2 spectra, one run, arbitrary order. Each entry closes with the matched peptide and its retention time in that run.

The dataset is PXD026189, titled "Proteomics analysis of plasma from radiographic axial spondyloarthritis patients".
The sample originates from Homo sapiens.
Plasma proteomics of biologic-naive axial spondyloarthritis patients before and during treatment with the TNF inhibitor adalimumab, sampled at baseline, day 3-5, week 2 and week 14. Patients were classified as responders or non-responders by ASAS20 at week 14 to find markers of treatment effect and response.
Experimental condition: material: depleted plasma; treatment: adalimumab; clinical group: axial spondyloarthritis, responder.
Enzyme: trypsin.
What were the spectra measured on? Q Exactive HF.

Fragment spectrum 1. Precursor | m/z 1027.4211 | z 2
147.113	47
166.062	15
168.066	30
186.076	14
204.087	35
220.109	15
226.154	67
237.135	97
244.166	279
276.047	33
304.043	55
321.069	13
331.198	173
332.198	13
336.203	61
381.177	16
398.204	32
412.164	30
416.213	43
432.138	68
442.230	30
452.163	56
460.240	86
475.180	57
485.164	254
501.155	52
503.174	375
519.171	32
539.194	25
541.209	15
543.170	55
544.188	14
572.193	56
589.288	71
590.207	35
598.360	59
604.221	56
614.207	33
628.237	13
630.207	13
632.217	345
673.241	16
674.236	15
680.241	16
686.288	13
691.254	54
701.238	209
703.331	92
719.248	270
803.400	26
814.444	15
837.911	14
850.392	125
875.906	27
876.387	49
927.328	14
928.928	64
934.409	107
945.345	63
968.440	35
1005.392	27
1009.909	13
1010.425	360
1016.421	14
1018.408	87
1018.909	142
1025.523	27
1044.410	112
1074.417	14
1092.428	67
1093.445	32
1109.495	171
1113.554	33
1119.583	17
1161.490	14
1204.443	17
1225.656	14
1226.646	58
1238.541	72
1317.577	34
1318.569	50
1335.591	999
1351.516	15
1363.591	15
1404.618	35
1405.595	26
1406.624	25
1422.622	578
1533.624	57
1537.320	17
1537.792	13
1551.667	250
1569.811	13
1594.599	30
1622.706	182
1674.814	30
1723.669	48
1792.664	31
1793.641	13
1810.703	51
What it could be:
1. C(pyrocam)C(cam)KAESPEVC(cam)FNEESPK (90%)
Fragment assignments:
147.113	y(1)
226.154	y(2)-18
244.166	y(2)
276.047	a(2)
304.043	b(2)
331.198	y(3)
416.213	internal KAES
432.138	b(3)
442.230	y(4)-18
460.240	y(4)
475.180	a(4)
485.164	b(4)-18
503.174	b(4)
589.288	y(5)
604.221	a(5)
614.207	b(5)-18
632.217	b(5)
691.254	a(6)
701.238	b(6)-18
703.331	y(6)
719.248	b(6)
850.392	y(7)
875.906	y(15)^2
927.328	b(8)-18
945.345	b(8)
1010.425	y(8)
1016.421	a(9)
1018.408	precursor-18^2
1018.909	precursor-17^2
1044.410	b(9)
1109.495	y(9)
1204.443	b(10)
1238.541	y(10)
1317.577	y(11)-18
1318.569	y(11)-17
1335.591	y(11)
1351.516	b(11)
1404.618	y(12)-18
1405.595	y(12)-17
1422.622	y(12)
1551.667	y(13)
1594.599	b(13)
1622.706	y(14)
1792.664	b(15)-18
1793.641	b(15)-17
Elution time: 46.9 minutes

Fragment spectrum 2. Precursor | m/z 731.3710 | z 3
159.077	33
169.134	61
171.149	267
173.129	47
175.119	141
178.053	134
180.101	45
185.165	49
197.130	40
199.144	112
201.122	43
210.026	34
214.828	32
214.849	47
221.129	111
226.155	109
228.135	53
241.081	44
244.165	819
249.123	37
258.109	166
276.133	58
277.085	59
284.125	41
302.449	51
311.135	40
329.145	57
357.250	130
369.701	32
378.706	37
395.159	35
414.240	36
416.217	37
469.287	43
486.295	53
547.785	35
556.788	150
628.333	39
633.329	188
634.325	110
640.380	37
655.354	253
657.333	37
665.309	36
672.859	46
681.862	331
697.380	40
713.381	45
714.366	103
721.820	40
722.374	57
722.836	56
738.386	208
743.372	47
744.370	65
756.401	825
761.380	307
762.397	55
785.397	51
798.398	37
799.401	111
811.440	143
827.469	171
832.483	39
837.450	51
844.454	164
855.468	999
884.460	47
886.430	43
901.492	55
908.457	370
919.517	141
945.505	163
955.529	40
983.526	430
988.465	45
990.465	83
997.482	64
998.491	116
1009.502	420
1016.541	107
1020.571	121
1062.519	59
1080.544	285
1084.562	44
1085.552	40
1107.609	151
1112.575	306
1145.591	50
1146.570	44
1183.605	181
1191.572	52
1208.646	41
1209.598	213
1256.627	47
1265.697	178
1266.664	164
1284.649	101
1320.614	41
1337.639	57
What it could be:
1. VVNRAN(deam)TVQEATFQM(ox)ELPK (90%)
2. VVN(deam)RANTVQEATFQM(ox)ELPK (5%)
Localization is not certain.
Fragment assignments, assuming the first:
171.149	a(2)
173.129	internal TV-28
199.144	b(2)
201.122	internal TV
221.129	internal TF-28
226.155	y(2)-18
228.135	internal VQ
244.165	y(2)
249.123	internal TF
258.109	internal QE
276.133	internal FQ
277.085	internal M(ox)E
311.135	internal QEA-18
329.145	internal QEA
357.250	y(3)
369.701	b(7)-18^2
378.706	b(7)^2
469.287	b(4)
486.295	y(4)
547.785	b(10)-18^2
556.788	b(10)^2
633.329	y(5)
634.325	b(12)-17^2
655.354	b(6)
738.386	b(7)-18
743.372	y(6)-18
744.370	y(6)-17
756.401	b(7)
761.380	y(6)
827.469	a(8)
837.450	b(8)-18
844.454	y(7)-64
855.468	b(8)
908.457	y(7)
945.505	y(8)-64
955.529	a(9)
983.526	b(9)
988.465	y(17)-18^2
997.482	y(17)^2
1009.502	y(8)
1016.541	y(9)-64
1062.519	y(9)-18
1080.544	y(9)
1112.575	b(10)
1183.605	b(11)
1191.572	y(10)-18
1209.598	y(10)
1266.664	b(12)-18
1284.649	b(12)
1320.614	y(11)-17
1337.639	y(11)
Elution time: 47.8 minutes